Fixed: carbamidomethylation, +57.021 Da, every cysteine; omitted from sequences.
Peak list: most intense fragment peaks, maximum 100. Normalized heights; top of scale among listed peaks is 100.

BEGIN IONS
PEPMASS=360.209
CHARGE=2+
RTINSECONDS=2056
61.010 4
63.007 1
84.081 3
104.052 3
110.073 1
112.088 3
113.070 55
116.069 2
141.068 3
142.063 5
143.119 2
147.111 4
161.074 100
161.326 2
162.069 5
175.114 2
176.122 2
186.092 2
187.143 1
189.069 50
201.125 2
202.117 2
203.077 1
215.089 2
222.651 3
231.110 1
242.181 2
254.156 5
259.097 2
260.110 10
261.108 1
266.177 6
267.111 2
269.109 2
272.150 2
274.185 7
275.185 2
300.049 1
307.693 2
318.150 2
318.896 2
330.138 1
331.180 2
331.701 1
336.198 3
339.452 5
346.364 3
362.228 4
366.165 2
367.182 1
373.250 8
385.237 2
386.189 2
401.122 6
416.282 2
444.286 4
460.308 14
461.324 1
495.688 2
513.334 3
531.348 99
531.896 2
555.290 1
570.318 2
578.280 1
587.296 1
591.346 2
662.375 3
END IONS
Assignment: GMAVTLK
Estimated probability: 75%
What each peak is:
84.081  immonium K-NH3
104.052  immonium M
147.111  y1
161.074  a2
189.069  b2
201.125  internal-VT
260.110  b3
266.177  y5^2
331.701  y6^2
460.308  y4
513.334  y5-H2O
531.348  y5
555.290  b6-H2O

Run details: Species: Haloferax mediterranei ATCC 33500. Sample conditions: strain: R-4 (ATCC 33500); material: membrane fraction (detergent micelles); genotype: wild type; treatment: anaerobic with 50 mM nitrate (denitrifying); time: 6 days anaerobic incubation; medium: 20% salt water with 0.5% yeast extract; extract: Triton X-100 solubilised membrane proteins; method: reversed-phase peptide LC, positive ESI QTOF, Auto MS/MS. Proteins were proteolysed with trypsin. Fragmentation | CID.